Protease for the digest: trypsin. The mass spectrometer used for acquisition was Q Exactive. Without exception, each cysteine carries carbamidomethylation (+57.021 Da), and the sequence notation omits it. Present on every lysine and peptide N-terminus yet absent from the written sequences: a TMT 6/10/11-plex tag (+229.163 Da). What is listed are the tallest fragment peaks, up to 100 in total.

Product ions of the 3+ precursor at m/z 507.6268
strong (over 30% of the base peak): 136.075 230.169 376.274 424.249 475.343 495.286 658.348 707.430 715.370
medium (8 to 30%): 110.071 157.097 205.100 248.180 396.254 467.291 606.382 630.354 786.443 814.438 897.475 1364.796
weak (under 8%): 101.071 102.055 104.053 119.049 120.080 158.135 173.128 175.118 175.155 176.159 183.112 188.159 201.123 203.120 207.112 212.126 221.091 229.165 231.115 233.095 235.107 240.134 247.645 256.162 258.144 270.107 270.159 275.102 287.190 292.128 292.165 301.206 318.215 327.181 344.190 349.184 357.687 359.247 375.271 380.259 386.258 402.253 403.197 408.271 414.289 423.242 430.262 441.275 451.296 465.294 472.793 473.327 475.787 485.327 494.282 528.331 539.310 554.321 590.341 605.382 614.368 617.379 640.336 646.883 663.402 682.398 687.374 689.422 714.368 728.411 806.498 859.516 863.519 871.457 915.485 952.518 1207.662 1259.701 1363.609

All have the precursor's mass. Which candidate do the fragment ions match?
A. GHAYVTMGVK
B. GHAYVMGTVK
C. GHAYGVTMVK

Best fit: C

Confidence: 0.99
Matched peaks: 104.053 -> immonium M | 110.071 -> immonium H | 136.075 -> immonium Y | 157.097 -> int GV | 173.128 -> int VT-CO | 183.112 -> int VT-H2O | 201.123 -> int VT | 203.120 -> int MV-CO | 205.100 -> int TM-CO | 207.112 -> int AY-CO | 221.091 -> int YG | 230.169 -> cleaved tag | 231.115 -> int MV | 233.095 -> int TM | 235.107 -> int AY | 240.134 -> int GVT-H2O | 258.144 -> int GVT | 287.190 -> b1 | 292.128 -> int AYG | 349.184 -> b5-H2O²⁺ | 359.247 -> y1-NH3 | 376.274 -> y1 | 396.254 -> a2 | 424.249 -> b2 | 467.291 -> a3 | 475.343 -> y2 | 495.286 -> b3 | 606.382 -> y3 | 630.354 -> a4 | 640.336 -> b4-H2O | 658.348 -> b4 | 687.374 -> a5 | 689.422 -> y4-H2O | 707.430 -> y4 | 715.370 -> b5 | 786.443 -> a6 | 806.498 -> y5 | 814.438 -> b6 | 863.519 -> y6 | 897.475 -> b7-H2O | 915.485 -> b7